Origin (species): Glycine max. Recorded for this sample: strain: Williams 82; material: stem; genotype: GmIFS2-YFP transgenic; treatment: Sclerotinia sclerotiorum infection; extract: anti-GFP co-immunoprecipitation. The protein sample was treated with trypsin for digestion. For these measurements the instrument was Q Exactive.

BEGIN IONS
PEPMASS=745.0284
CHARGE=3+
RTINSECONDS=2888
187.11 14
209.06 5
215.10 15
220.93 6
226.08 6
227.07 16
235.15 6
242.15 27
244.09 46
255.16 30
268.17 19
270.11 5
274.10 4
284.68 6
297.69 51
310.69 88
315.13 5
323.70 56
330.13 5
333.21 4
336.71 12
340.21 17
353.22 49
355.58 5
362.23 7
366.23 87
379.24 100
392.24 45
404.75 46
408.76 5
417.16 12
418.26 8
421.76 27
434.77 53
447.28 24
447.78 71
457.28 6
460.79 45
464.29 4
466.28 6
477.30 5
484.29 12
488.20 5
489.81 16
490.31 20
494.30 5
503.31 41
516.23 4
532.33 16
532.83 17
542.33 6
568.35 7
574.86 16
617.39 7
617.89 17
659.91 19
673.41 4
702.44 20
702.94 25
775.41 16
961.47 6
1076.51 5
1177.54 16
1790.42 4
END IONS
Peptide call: DQASDVDVLLTDADGSFHSIK, probability 90%
Elemental formula: C95H149N25O37 | Calculated mass: 2232.0546 Da | Precursor mass error: +3.9 ppm | Matched intensity: 10% | Cleavages seen: 7 of 20 | Source protein: Dolichyl-diphosphooligosaccharide--protein glycosyltransferase subunit 2 (LOC100780415, I1JP48) | Taxon: Glycine max
Explained peaks:
mz,ion
484.29,y4
775.41,y7
961.47,y9
1076.51,y10
1177.54,y11
244.09,b2
315.13,b3
466.28,y4-H2O
226.08,b2-H2O
227.07,b2-NH3